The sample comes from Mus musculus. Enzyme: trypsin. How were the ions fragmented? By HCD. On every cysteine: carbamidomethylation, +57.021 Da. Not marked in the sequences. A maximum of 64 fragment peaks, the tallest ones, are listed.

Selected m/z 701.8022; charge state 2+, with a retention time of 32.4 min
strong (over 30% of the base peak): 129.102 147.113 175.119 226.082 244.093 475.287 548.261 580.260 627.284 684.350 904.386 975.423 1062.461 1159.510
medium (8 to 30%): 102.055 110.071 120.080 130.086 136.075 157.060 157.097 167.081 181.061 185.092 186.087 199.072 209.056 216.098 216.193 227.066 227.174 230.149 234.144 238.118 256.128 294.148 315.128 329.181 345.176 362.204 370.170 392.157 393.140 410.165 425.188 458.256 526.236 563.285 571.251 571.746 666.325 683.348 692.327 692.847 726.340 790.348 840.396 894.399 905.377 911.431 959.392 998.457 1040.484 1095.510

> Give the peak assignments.
102.055,a1
129.102,y1-H2O
130.086,y1-NH3
136.075,immonium Y
147.113,y1
157.097,PS-CO internal
167.081,PS-H2O internal
185.092,PS internal
186.087,AN internal
216.098,a2
226.082,b2-H2O
227.066,b2-NH3
230.149,y2-CH4SO
238.118,PSA-H2O internal
244.093,b2
256.128,PSA internal
294.148,y2
370.170,NPSA internal
410.165,b4-H2O
425.188,y3
526.236,y4
548.261,y10-CH4SO++
563.285,y5-CH4SO
571.251,y10-H2O++
571.746,y10-NH3++
580.260,y10++
627.284,y5
790.348,y6
840.396,y7-CH4SO
904.386,y7
911.431,y8-CH4SO
975.423,y8
998.457,y9-CH4SO
1062.461,y9
1095.510,y10-CH4SO
1159.510,y10

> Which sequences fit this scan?
ENPSANYTTMM(ox)K [very likely]